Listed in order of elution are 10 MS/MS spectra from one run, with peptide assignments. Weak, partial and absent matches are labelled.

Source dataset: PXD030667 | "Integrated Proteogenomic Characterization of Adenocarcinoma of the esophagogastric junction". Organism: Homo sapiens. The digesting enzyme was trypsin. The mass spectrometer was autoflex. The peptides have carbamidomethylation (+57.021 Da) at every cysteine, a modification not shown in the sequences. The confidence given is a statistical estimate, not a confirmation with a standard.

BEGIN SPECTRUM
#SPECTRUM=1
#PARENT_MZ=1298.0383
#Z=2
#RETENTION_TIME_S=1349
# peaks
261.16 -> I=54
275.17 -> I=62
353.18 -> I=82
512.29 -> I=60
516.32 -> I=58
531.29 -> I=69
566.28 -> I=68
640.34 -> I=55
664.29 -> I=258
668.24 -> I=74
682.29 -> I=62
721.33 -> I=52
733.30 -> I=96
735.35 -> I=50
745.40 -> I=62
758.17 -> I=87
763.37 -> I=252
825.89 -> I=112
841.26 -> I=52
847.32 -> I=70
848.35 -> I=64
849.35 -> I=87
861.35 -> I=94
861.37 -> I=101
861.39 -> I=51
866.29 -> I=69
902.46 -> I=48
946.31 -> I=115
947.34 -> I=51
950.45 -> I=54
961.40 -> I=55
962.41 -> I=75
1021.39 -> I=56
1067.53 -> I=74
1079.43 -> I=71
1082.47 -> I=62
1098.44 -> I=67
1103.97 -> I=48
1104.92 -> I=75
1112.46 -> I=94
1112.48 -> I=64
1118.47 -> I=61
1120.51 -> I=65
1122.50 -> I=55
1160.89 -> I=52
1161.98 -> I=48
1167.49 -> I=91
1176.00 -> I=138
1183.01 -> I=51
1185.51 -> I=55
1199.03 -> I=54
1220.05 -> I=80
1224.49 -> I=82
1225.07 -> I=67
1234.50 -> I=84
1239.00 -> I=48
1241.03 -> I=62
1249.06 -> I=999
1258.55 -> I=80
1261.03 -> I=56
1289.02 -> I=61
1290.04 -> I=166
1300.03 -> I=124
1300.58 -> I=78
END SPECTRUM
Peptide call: KYQEDS[+79.9663]DPERSDYEEQQLQK
Match probability: 80%
Other candidates: KYQEDSDPERS[+79.9663]DYEEQQLQK, 10%
Peak labels for the leading candidate: y2+ (275.17), y4+ (516.32), b5+ (664.29), b13++ (847.32), b7-H3PO4+ (848.35), y7+ (902.46), b7+ (946.31), y17-H2O++ (1079.43), b19-H3PO4++ (1176.00), precursor-H3PO4++ (1249.06), precursor-H2O++ (1289.02)

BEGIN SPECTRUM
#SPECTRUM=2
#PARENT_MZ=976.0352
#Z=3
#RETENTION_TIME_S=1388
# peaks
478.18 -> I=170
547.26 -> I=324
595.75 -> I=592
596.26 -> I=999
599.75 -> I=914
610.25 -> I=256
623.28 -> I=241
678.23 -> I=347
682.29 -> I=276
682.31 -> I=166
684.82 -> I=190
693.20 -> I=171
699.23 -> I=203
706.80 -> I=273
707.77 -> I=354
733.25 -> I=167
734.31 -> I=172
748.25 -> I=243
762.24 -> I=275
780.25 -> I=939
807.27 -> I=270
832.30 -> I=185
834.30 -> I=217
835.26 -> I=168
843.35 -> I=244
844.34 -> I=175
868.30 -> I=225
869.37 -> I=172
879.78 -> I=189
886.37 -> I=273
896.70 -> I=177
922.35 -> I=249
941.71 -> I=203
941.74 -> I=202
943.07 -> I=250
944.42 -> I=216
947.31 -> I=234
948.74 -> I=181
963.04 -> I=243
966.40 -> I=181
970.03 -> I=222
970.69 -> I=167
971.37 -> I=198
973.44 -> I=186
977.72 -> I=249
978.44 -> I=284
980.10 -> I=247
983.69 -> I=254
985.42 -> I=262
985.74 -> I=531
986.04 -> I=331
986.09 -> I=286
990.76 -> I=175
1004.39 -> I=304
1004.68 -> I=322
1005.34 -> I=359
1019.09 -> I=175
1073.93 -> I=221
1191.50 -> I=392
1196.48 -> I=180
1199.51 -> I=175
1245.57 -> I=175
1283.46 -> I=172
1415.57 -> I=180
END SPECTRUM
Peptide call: NAS[+79.9663]PNSEPCSSDSVSEPECTTDSSSSK
Match probability: 50%
Other candidates: NASPNS[+79.9663]EPCSSDSVSEPECTTDSSSSK, 5%
Peak labels for the leading candidate: y9-NH3++ (478.18), y11++ (599.75), b7-H3PO4+ (682.29), y13++ (707.77), b7-H2O+ (762.24), b7+ (780.25), precursor-H2O+++ (970.03), y20++ (1073.93)

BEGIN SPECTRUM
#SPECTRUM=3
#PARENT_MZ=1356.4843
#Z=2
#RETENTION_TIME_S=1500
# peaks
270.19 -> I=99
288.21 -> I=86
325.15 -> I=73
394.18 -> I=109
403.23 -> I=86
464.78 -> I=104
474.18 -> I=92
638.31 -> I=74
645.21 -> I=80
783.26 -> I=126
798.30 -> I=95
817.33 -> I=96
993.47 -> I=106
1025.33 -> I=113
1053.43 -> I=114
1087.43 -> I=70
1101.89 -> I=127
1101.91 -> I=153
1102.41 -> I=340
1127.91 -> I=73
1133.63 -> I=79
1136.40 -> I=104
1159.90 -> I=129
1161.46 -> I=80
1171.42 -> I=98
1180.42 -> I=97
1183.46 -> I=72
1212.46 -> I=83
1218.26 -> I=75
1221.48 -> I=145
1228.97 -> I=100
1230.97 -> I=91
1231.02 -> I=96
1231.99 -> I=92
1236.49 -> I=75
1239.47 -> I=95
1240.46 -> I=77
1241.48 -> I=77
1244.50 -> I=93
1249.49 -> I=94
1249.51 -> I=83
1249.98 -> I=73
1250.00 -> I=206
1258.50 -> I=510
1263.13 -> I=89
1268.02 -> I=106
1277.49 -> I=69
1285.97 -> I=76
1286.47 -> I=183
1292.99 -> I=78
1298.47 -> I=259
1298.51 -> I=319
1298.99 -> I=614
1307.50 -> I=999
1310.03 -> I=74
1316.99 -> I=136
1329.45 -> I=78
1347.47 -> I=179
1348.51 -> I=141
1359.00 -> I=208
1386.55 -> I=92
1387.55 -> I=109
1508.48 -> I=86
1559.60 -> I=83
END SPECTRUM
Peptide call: GPTSS[+79.9663]PCEEEGDEGEEDRTS[+79.9663]DLR
Match probability: 60%
Other candidates: GPTS[+79.9663]SPCEEEGDEGEEDRTS[+79.9663]DLR, 10%; GPTSS[+79.9663]PCEEEGDEGEEDRT[+79.9663]SDLR, 10%
Peak labels for the leading candidate: y2-H2O+ (270.19), y2+ (288.21), b4-H2O+ (325.15), y3+ (403.23), b8-H3PO4+ (798.30), b9+ (1025.33), y8-H2O+ (1053.43), y18++ (1101.91), y18++ isotope (1102.41), y19-H3PO4++ (1136.40), y9-NH3+ (1183.46), precursor-H3PO4++ (1307.50), precursor-H2O++ (1347.47), y11+ (1386.55), y11+ isotope (1387.55)

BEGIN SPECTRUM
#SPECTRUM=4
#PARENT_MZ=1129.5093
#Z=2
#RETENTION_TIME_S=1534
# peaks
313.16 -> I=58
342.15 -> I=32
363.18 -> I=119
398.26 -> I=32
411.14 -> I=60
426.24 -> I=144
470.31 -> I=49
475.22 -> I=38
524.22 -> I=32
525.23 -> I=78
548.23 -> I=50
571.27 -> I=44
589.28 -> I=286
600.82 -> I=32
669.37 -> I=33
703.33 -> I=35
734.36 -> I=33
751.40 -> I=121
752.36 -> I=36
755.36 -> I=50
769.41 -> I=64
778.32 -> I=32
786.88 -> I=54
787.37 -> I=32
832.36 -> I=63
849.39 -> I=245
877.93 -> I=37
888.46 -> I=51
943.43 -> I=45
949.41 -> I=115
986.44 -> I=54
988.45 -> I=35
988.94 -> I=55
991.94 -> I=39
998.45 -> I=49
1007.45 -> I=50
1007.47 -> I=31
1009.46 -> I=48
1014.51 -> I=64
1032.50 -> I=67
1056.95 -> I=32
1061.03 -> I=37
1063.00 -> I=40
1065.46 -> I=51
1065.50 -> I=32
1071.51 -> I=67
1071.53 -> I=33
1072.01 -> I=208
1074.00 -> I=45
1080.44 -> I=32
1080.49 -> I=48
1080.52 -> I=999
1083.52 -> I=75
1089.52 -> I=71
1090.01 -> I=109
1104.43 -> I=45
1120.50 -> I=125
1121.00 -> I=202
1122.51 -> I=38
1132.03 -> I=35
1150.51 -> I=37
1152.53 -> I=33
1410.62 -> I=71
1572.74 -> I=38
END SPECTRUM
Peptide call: RSS[+79.9663]LPLDHGSPAQENPESEK
Match probability: 65%
Other candidates: RS[+79.9663]SLPLDHGSPAQENPESEK, 30%
Peak labels for the leading candidate: b3-H3PO4+ (313.16), y3+ (363.18), b3+ (411.14), b4-H3PO4+ (426.24), b4+ (524.22), y5-H2O+ (571.27), y5+ (589.28), b12-H3PO4++ (600.82), y6+ (703.33), b6+ (734.36), b7-H3PO4+ (751.40), y7+ (832.36), b7+ (849.39), b8-H3PO4+ (888.46), b8+ (986.44), b18++ (991.94), b19-H3PO4++ (1007.47), b10-H3PO4+ (1032.50), precursor-H3PO4++ (1080.52), precursor-H2O++ (1120.50), precursor-NH3++ (1121.00)

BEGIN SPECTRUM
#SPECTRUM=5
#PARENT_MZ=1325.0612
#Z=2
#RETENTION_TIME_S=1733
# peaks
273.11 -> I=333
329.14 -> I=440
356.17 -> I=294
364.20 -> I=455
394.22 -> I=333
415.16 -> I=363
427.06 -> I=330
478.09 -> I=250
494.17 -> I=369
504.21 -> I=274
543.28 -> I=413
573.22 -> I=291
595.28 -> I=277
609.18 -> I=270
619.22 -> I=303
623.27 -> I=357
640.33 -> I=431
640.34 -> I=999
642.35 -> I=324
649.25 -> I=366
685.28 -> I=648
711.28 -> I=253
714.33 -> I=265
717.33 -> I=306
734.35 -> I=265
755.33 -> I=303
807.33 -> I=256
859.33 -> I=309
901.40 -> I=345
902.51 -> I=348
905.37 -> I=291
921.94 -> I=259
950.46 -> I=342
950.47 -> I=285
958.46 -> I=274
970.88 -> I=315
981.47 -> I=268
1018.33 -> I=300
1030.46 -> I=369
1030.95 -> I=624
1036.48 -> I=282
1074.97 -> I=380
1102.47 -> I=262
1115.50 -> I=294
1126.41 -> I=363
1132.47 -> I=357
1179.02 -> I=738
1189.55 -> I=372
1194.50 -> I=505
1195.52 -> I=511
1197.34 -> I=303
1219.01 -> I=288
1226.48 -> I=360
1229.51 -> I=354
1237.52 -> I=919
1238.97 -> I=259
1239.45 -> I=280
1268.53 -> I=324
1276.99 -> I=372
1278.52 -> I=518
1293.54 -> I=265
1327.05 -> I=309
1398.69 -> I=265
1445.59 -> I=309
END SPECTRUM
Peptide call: SSSPSGSPGDPSSPTSSVS[+79.9663]PGSPPSSPR
Match probability: 75%
Other candidates: SSSPSGSPGDPSSPTSSVSPGS[+79.9663]PPSSPR, 15%
Peak labels for the leading candidate: y5+ (543.28), y6+ (640.34), b10+ (859.33), y10-H3PO4+ (950.47), y21-H3PO4++ (981.47), y21++ (1030.46), y23++ (1102.47), y25++ (1194.50), y26-NH3++ (1229.51)

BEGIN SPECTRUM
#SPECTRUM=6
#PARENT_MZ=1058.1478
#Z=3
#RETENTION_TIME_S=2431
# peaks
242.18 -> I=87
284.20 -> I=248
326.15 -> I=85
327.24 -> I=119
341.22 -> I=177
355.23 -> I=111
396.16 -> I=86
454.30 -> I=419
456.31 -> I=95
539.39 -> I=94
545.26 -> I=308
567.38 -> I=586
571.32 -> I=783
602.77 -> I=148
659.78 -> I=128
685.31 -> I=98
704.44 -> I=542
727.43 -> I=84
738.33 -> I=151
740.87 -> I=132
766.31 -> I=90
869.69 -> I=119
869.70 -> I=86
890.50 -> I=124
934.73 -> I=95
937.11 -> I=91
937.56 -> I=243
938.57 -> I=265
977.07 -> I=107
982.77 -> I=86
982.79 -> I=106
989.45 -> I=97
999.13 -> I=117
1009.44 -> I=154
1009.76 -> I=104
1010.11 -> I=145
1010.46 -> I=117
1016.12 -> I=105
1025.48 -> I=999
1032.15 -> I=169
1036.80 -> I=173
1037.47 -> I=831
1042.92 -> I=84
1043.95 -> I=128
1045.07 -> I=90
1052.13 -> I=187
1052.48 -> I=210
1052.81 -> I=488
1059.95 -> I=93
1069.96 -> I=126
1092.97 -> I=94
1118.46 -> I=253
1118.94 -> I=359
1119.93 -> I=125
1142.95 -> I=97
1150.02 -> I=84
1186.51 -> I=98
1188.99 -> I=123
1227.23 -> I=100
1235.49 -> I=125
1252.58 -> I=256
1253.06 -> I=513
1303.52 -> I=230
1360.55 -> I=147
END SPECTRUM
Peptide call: LGLAVIHGEAQCTELDM[+15.9949]DDGRHS[+79.9663]PPMVK
Match probability: 80%
Other candidates: LGLAVIHGEAQCT[+79.9663]ELDM[+15.9949]DDGRHSPPMVK, 5%
Peak labels for the leading candidate: int(PPM) (326.15), a4+ (327.24), int(GLAV) (341.22), b4+ (355.23), b5+ (454.30), a6+ (539.39), b6+ (567.38), y5+ (571.32), y11++ (659.78), b7+ (704.44), b9+ (890.50), precursor-H3PO4+++ (1025.48), precursor-CH4SO+++ (1036.80), precursor-H2O+++ (1052.13), y19-H3PO4++ (1092.97), y22++ (1303.52)

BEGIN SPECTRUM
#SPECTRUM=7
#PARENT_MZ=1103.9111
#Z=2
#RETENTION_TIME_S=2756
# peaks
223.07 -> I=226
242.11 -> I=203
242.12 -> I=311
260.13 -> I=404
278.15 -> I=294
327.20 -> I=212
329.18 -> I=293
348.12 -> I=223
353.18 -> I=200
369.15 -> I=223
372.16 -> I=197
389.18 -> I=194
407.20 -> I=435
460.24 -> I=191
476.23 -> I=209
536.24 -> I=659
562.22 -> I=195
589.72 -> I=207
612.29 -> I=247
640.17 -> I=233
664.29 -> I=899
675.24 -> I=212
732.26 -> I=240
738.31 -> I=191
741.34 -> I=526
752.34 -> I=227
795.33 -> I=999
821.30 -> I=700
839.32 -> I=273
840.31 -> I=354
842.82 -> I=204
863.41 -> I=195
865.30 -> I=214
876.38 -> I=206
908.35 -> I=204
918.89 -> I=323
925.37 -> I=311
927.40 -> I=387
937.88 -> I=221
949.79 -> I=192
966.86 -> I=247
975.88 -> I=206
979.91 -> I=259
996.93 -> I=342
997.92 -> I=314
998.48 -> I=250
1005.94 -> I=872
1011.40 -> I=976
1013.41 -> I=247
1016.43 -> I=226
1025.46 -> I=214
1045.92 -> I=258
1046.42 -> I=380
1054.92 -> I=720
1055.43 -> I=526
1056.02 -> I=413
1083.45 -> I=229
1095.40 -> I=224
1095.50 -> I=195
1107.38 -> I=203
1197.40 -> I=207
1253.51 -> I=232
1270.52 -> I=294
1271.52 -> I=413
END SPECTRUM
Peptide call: SATLSS[+79.9663]T[+79.9663]ESTASEMQEEMK
Match probability: 35%
Other candidates: SATLS[+79.9663]S[+79.9663]TESTASEMQEEMK, 35%; SATLS[+79.9663]ST[+79.9663]ESTASEMQEEMK, 15%
Peak labels for the leading candidate: b3-H2O+ (242.12), b3+ (260.13), y2+ (278.15), y3-H2O+ (389.18), y3+ (407.20), b5+ (460.24), y4+ (536.24), y5+ (664.29), y6+ (795.33), b8-H3PO4+ (839.32), y14-H2O++ (865.30), y16-H3PO4++ (925.37), y17-H3PO4++ (975.88), y8+ (1011.40), precursor-H3PO4++ (1054.92), precursor-NH3++ (1095.40), b10-H2O+ (1107.38), y11-NH3+ (1253.51), y11+ (1270.52), y11+ isotope (1271.52)

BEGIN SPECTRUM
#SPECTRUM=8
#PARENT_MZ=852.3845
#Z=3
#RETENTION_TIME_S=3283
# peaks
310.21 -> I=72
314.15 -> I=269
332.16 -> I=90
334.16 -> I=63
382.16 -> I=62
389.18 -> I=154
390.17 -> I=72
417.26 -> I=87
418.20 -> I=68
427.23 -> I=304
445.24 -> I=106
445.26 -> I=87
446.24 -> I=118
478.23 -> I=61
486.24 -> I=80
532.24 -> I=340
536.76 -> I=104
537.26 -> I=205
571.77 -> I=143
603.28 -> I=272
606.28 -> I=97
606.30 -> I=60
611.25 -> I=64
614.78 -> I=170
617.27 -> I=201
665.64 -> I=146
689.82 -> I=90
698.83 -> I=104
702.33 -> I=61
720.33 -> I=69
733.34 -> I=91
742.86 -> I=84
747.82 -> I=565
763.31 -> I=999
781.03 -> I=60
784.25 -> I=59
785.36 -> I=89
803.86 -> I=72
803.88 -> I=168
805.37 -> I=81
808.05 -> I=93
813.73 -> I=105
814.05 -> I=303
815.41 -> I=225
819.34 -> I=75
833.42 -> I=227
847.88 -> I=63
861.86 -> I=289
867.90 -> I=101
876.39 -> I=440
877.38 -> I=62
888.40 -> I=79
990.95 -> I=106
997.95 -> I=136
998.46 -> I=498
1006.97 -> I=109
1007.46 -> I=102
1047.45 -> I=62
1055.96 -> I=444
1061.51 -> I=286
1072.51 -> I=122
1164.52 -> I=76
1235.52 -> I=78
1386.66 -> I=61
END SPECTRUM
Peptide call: VMTIPYQPMPASS[+79.9663]PVICAGGQDR
Match probability: 85%
Other candidates: VMTIPYQPMPAS[+79.9663]SPVICAGGQDR, 15%
Peak labels for the leading candidate: int(PVI) (310.21), b3-H2O+ (314.15), b3+ (332.16), y7++ (382.16), int(PYQ) (389.18), y3+ (418.20), b4-H2O+ (427.23), int(PYQP) (486.24), y5+ (532.24), y10++ (536.76), y6+ (603.28), y11-H2O++ (611.25), y12-H3PO4++ (614.78), int(PYQPM) (617.27), y14-H3PO4++ (698.83), y14++ (747.82), y7+ (763.31), b7-H2O+ (815.41), b7+ (833.42), y16++ (861.86), y8+ (876.39), y19-H3PO4++ (1006.97), y19-NH3++ (1047.45), y19++ (1055.96), b9+ (1061.51), y10+ (1072.51)

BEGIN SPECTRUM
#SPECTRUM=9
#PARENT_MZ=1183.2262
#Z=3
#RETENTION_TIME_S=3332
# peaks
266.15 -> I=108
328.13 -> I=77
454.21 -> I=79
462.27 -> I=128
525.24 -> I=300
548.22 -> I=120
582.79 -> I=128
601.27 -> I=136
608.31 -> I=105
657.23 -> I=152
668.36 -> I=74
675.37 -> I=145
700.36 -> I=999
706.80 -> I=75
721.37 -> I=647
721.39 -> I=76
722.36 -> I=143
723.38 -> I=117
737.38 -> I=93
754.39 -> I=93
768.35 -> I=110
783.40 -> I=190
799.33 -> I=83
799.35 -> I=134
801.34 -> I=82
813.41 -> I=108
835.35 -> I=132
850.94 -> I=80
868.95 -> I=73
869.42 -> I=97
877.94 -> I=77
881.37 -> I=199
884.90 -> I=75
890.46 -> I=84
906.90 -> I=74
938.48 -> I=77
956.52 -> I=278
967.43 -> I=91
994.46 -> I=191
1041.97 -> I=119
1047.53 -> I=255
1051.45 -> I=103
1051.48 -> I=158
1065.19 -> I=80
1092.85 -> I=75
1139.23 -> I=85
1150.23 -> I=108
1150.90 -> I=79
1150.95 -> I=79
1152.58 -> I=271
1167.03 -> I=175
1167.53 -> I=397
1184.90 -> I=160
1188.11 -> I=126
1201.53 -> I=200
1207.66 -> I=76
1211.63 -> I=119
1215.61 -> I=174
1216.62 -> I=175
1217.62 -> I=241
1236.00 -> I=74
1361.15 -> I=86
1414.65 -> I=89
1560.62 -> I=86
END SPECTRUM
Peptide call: GAMPPAPVPAGTPAPPGPATMM[+15.9949]PDGTLGLT[+79.9663]PPTTER
Match probability: 50%
Other candidates: GAMPPAPVPAGTPAPPGPATM[+15.9949]MPDGTLGLT[+79.9663]PPTTER, 40%
Peak labels for the leading candidate: b5+ (454.21), int(PPAPV) (462.27), b6+ (525.24), int(PATMM[+15.9949]) (548.22), y10++ (582.79), y6+ (700.36), b8+ (721.37), y7-H3PO4+ (783.40), y7+ (881.37), y16++ (906.90), y8+ (994.46), b12+ (1047.53), y9+ (1051.48), y22++ (1167.03), y22++ isotope (1167.53), b14+ (1215.61), b14+ isotope (1216.62), b14+ 2nd isotope (1217.62)

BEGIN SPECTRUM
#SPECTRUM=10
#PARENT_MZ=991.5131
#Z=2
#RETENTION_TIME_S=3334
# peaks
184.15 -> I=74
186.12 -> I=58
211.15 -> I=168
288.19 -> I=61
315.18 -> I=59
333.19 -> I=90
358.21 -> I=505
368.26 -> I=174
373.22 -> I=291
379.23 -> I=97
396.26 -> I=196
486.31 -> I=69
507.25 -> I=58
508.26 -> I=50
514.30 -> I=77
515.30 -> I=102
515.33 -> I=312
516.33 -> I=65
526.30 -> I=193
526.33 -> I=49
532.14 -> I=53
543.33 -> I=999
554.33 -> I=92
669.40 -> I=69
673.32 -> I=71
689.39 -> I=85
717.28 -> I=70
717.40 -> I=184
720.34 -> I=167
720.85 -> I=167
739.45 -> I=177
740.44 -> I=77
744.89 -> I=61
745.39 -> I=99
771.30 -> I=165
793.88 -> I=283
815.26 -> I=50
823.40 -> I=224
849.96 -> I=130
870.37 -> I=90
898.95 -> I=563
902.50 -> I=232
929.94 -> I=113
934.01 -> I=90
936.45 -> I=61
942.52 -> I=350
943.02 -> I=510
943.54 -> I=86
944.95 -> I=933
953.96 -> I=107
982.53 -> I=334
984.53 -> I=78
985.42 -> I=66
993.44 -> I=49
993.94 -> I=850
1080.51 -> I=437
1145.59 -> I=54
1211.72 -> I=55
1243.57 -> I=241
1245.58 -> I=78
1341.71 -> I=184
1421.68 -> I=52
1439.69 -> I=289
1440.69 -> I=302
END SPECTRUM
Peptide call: GKPIFPVYPLVGSSS[+79.9663]PTR
Match probability: 60%
Other candidates: GKPIFPVYPLVGSS[+79.9663]SPTR, 15%; GKPIFPVYPLVGS[+79.9663]SSPTR, 10%
Peak labels for the leading candidate: b2+ (186.12), int(PI) (211.15), int(PIF) (358.21), a4+ (368.26), y3+ (373.22), b4-NH3+ (379.23), b4+ (396.26), int(KPIF) (486.31), a5+ (515.33), b5-NH3+ (526.30), b5+ (543.33), int(PIFPV) (554.33), int(PVYPLV) (669.40), y7-H3PO4+ (673.32), int(PIFPVY) (717.40), y13++ (720.34), y13++ isotope (720.85), b7+ (739.45), y14-H3PO4++ (744.89), y14-H3PO4++ isotope (745.39), y7+ (771.30), y14++ (793.88), y16-H3PO4++ (849.96), y8+ (870.37), y16++ (898.95), b8+ (902.50), precursor-H3PO4++ (942.52), precursor-H3PO4++ isotope (943.02), b9-NH3+ (982.53), y10+ (1080.51), y11-H3PO4+ (1145.59), b11+ (1211.72), y11+ (1243.57), y13-H3PO4+ (1341.71), y13-H2O+ (1421.68), y13+ (1439.69), y13+ isotope (1440.69)